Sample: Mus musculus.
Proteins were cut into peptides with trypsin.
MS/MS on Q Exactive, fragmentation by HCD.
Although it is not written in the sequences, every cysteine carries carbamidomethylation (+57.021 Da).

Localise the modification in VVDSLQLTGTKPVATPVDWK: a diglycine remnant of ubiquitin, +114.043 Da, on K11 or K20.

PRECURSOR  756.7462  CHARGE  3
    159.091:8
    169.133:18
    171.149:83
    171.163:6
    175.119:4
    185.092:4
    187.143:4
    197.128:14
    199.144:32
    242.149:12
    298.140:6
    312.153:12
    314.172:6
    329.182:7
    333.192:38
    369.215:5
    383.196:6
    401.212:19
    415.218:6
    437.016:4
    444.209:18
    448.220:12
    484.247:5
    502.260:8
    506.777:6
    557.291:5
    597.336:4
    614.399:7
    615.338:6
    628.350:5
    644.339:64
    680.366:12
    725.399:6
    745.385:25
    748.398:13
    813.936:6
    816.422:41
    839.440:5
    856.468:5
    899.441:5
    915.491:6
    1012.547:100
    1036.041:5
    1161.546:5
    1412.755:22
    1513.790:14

Take y5 at 644.339, y7 at 816.422 and y9 at 1012.547: this evidence fits K11 and not K20. The modified site is K11, giving VVDSLQLTGTK[+114.0429]PVATPVDWK.

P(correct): 99%
Peaks accounted for: 333.19 y2, 448.22 y3, 644.34 y5, 745.39 y6, 816.42 y7, 915.49 y8, 1012.55 y9, 506.78 y9++, 1412.76 y12, 1513.79 y13, 813.94 y14++, 199.14 b2, 314.17 b3, 856.47 b8, 748.40 y13-H2O++, 383.20 b4-H2O, 839.44 b8-NH3, 171.15 a2, 169.13 int. PV-CO, 197.13 int. PV, 242.15 int. LQ, 312.15 int. PVD, 329.18 int. SLQ, 369.22 int. PVAT, 401.21 int. GTK[+114.0429], 415.22 int. VDSL, 444.21 int. DSLQ, 502.26 int. TGTK[+114.0429], 159.09 Imm-W